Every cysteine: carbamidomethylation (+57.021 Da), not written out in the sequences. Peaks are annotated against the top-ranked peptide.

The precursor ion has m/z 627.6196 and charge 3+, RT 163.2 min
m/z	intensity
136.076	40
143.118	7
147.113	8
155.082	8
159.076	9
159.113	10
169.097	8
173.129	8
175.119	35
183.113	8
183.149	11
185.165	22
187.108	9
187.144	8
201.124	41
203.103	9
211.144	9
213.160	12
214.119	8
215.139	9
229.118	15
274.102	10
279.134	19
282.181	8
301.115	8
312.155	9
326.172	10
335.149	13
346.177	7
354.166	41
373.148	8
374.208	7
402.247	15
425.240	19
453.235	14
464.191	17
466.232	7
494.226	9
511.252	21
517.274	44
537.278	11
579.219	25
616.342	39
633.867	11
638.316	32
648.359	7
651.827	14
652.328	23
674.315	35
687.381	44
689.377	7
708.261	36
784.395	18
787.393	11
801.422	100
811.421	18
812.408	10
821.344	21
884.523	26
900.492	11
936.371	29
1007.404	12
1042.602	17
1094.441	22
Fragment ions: [(136.076, "Y immonium"), (708.261, "y5+"), (175.119, "y1+"), (674.315, "b6+"), (936.371, "y7+"), (579.219, "y4+"), (1094.441, "y9+"), (821.344, "y6+"), (511.252, "b5+"), (464.191, "y3+"), (335.149, "y2+"), (1007.404, "y8+"), (787.393, "b7+"), (326.172, "DPL internal"), (274.102, "SAD internal"), (494.226, "b5-NH3+"), (301.115, "b3+"), (374.208, "PLY internal")]
Call: QGDPLYLSADLEDECR
Estimated probability: 0.99
Theoretical neutral mass: 1879.8258 Da
Error: +5.9 ppm
Explained intensity: 31%
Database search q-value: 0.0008
Neutral mass: 1879.837 Da

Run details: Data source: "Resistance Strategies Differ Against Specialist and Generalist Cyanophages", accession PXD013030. The sample: organism: Synechococcus; treatment: cyanophage infection. Digestion: trypsin. Spectra from Q Exactive, fragmentation method HCD.